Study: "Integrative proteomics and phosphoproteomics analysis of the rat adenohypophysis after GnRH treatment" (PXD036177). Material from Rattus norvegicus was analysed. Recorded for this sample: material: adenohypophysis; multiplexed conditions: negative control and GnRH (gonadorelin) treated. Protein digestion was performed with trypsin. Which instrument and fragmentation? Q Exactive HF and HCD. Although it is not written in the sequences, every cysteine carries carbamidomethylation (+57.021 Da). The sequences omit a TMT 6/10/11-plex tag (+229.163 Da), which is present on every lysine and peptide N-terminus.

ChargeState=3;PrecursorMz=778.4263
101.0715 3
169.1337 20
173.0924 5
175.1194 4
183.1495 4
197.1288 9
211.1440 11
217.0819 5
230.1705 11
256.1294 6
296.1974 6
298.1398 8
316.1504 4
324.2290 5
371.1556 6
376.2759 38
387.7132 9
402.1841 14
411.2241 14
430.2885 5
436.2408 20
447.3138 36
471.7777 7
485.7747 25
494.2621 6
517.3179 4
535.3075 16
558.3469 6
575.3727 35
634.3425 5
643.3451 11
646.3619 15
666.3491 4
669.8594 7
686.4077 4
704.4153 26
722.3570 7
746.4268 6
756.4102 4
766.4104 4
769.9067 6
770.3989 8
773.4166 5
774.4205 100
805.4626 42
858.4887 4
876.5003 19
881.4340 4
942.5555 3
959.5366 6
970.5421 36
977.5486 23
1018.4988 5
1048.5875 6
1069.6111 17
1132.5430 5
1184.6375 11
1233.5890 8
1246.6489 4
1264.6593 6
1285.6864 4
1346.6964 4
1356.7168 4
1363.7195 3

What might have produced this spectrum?
SLSEQPVVDTATATEQAK, 0.99

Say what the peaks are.
imm(Q) 101.07, PV-CO internal 169.13, TA internal 173.09, PV internal 197.13, SE internal 217.08, intact tag 230.17, PVV internal 296.20, VDT-H2O internal 298.14, VDT internal 316.15, y1 376.28, PVVD internal 411.22, b2 430.29, y2 447.31, b3 517.32, y3-NH3 558.35, y3 575.37, b4 646.36, y4-H2O 686.41, y4 704.42, a5 746.43, b5-H2O 756.41, b5 774.42, y5 805.46, y6-H2O 858.49, y6 876.50, y7-H2O 959.54, b7 970.54, y7 977.55, y8 1048.59, b8 1069.61, b9 1184.64, y10-H2O 1246.65, y10 1264.66, b10 1285.69, y11-NH3 1346.70, b11 1356.72, y11 1363.72

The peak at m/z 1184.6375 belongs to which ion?
m/z 1184.6375 corresponds to b9, i.e. the first 9 residues (SLSEQPVVD), charge 1+.

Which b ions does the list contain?
b2, b3, b4, b5, b7, b8, b9, b10 and b11.